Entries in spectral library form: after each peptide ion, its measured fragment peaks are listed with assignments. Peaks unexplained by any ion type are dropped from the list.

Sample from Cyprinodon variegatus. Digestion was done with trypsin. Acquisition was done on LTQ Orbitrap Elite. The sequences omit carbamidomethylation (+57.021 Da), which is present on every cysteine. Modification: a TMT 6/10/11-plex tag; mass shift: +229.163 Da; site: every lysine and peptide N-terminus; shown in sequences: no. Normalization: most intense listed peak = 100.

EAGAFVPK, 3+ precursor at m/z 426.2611
120.081 55 imm(F)
230.170 41 intact tag
237.168 19 y2++
331.219 7 a1
359.212 15 b1
376.276 56 y1
430.250 11 b2
473.329 100 y2
487.270 37 b3
530.314 41 a4
558.309 95 b4
677.381 23 a5
705.375 32 b5
804.439 11 b6
Est. probability: 99%

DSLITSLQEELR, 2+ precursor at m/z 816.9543
101.071 7 imm(Q)
112.087 15 imm(R-NH3)
158.093 29 y1-NH3
175.119 67 y1
230.170 42 intact tag
271.178 11 y2-NH3
288.204 56 y2
314.206 8 internal SLI
345.196 57 b1
404.234 41 a2
417.246 19 y3
432.230 80 b2
517.319 30 a3
545.313 100 b3
658.397 39 b4
674.349 11 y5
741.434 15 b5-H2O
759.445 26 b5
828.463 16 b6-H2O
846.476 46 b6
874.456 21 y7
959.557 13 b7
975.512 43 y8
1088.593 34 y9
1288.709 73 y11
1632.898 54 prec
Est. probability: 99%

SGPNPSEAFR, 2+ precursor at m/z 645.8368
102.055 3 imm(E)
112.087 3 imm(R-NH3)
120.081 16 imm(F)
175.119 35 y1
230.170 100 intact tag
289.207 10 a1
305.161 14 y2-NH3
317.202 19 b1
346.229 5 a2
374.224 19 b2
376.197 4 y3-NH3
393.224 15 y3
557.325 6 a4
585.319 50 b4
689.324 9 y6-NH3
706.352 21 y6
769.405 4 b6
803.369 6 y7-NH3
870.455 5 a7
898.444 15 b7
917.439 10 y8
974.465 18 y9
1290.665 60 prec
Est. probability: 99%

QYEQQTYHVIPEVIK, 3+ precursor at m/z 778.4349
101.070 19 imm(Q)
110.071 100 imm(H)
136.076 29 imm(Y)
230.170 96 intact tag
326.171 14 internal PEV
358.229 14 b1
376.276 56 y1
489.359 19 y2
521.292 22 b2
588.429 13 y3
622.341 5 a3
650.335 36 b3
717.467 7 y4
814.523 62 y5
878.456 5 a5
906.451 38 b5
927.605 10 y6
979.499 5 a6
989.491 16 b6-H2O
1007.500 52 b6
1142.573 15 a7
1170.560 40 b7
Est. probability: 99%

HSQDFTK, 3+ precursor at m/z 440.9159
101.071 15 imm(Q)
110.071 28 imm(H)
120.081 59 imm(F)
218.629 9 b2-H2O++
227.635 10 b2++
230.170 95 intact tag
339.235 51 a1
340.171 3 b4-H2O++
367.229 100 b1
376.276 80 y1
426.267 6 a2
436.250 10 b2-H2O
454.261 30 b2
459.315 5 y2-H2O
477.324 71 y2
554.325 22 a3
564.305 14 b3-H2O
582.318 20 b3
606.380 2 y3-H2O
624.391 16 y3
680.321 21 b4-NH3
697.346 52 b4
739.416 5 y4
Est. probability: 99%

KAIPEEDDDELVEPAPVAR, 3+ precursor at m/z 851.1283
169.097 6 internal PA
169.134 7 internal PV-CO
175.119 24 y1
197.129 9 internal PV
229.130 13 y2-NH3
230.170 25 intact tag
294.218 15 b1++
386.279 24 b3++
425.251 21 y4-NH3
442.277 18 y4
587.428 30 b1
610.366 100 y6
621.360 8 b7++
630.471 31 a2
658.466 91 b2
678.873 13 b8++
701.222 11 internal PEEDDD
721.397 7 y7-H2O
739.405 23 y7
743.551 93 a3
771.548 28 b3
838.478 32 y8
1471.766 97 b9
1600.804 72 b10
1780.817 19 y16
Est. probability: 99%